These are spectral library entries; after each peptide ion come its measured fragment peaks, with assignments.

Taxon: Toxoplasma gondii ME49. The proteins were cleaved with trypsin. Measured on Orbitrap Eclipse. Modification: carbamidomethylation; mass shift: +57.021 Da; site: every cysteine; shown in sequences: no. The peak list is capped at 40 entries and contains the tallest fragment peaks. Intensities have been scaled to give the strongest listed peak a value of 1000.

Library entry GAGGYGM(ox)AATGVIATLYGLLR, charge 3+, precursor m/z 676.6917
mz 120.081 intensity 120;
mz 129.102 intensity 53;
mz 136.076 intensity 107 <Y immonium>;
mz 175.119 intensity 168 <y_1>;
mz 181.522 intensity 137;
mz 185.129 intensity 49 <internal-IA>;
mz 187.145 intensity 74;
mz 199.181 intensity 47 <internal-LL-CO>;
mz 227.176 intensity 45 <internal-LL>;
mz 268.165 intensity 143;
mz 270.109 intensity 62;
mz 288.204 intensity 86 <y_2>;
mz 406.172 intensity 57 <b_5>;
mz 446.683 intensity 54;
mz 458.310 intensity 539 <y_4>;
mz 491.231 intensity 47;
mz 505.221 intensity 75;
mz 621.373 intensity 1000 <y_5>;
mz 632.375 intensity 65;
mz 681.264 intensity 50 <b_8>;
mz 734.459 intensity 354 <y_6>;
mz 752.308 intensity 68 <b_9>;
mz 774.452 intensity 57;
mz 796.545 intensity 55;
mz 835.505 intensity 592 <y_7>;
mz 853.353 intensity 48 <b_10>;
mz 888.525 intensity 117 <y_8-H2O>;
mz 892.366 intensity 110 <b_11-H2O>;
mz 906.543 intensity 583 <y_8>;
mz 910.374 intensity 187 <b_11>;
mz 945.451 intensity 55;
mz 981.444 intensity 52 <a_12>;
mz 991.433 intensity 254 <b_12-H2O>;
mz 1001.612 intensity 112 <y_9-H2O>;
mz 1009.442 intensity 513 <b_12>;
mz 1019.631 intensity 184 <y_9>;
mz 1122.511 intensity 76;
mz 1126.588 intensity 49;
mz 1175.734 intensity 45;
mz 1276.606 intensity 57 <b_15-H2O>
Estimated confidence: confident, 99%